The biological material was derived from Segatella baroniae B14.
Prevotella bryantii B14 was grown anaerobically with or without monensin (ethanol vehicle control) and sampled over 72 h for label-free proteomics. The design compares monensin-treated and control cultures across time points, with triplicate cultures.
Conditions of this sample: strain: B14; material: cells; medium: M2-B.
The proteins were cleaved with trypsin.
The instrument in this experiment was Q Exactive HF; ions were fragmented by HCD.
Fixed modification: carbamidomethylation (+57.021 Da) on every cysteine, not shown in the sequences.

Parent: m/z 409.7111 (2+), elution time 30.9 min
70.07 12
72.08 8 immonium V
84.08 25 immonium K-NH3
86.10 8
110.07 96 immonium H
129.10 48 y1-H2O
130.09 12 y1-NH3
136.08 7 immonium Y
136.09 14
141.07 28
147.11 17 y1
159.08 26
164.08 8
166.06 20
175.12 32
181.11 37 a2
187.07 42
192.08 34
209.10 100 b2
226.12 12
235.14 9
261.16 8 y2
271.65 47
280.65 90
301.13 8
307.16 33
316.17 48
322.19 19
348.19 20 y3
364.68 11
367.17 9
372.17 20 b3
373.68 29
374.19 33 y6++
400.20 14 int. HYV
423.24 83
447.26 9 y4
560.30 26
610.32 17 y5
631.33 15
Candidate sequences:
#1 AHYVSNK	0.99
Mods: none
Elemental formula: C36H55N11O11
Theoretical neutral mass: 817.4083 Da
Mass error: -0.7 ppm
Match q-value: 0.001
Protein match: 3-deoxy-D-manno-octulosonate 8-phosphate phosphatase, YrbI family (PBR_1268, D8DTL7)
Taxon: Segatella baroniae
Peptide ends: one end was not made by the enzyme